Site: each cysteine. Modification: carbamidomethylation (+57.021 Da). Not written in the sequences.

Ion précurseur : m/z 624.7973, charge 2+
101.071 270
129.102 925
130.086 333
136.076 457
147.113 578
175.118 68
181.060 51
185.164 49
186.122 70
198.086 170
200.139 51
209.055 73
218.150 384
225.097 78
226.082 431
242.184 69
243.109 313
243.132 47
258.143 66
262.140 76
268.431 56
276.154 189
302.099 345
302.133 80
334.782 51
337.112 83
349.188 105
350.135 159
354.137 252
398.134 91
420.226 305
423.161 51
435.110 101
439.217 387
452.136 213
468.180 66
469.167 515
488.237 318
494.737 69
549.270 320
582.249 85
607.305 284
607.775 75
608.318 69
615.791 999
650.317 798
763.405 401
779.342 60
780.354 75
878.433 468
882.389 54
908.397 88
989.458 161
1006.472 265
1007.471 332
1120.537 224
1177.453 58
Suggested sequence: QNQDLTEAMAK, firm
Mods: none | Precursor mass error: -1.2 ppm | Order not shown by the fragments: none
Identified fragments: 615.791 -> p-H2O 2+, 129.102 -> y1-H2O, 650.317 -> y6, 147.113 -> y1, 469.167 -> b4-NH3, 878.433 -> y8, 226.082 -> b2-NH3, 763.405 -> y7, 218.150 -> y2, 130.086 -> y1-NH3, 1007.471 -> y9 iso1, 549.270 -> y5, 243.109 -> b2, 420.226 -> y4, 101.071 -> a1, 1006.472 -> y9, 354.137 -> b3-NH3, 1120.537 -> y10, 989.458 -> y9-NH3, 349.188 -> y3, 582.249 -> b5-NH3, 302.133 -> internal TEA, 225.097 -> b2-H2O, 494.737 -> y9-H2O 2+, 468.180 -> b4-H2O, 882.389 -> b8-H2O, 200.139 -> y2-H2O

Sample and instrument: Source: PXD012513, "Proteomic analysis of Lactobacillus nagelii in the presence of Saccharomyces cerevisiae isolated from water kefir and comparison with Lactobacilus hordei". Sample conditions: organism: Liquorilactobacillus hordei; strain: TMW 1.1822; material: whole culture cells; treatment: none (single culture); time: 10 hour; medium: water kefir medium. The proteins underwent trypsin digestion. For these measurements the instrument was Q Exactive HF and fragmentation was done by HCD.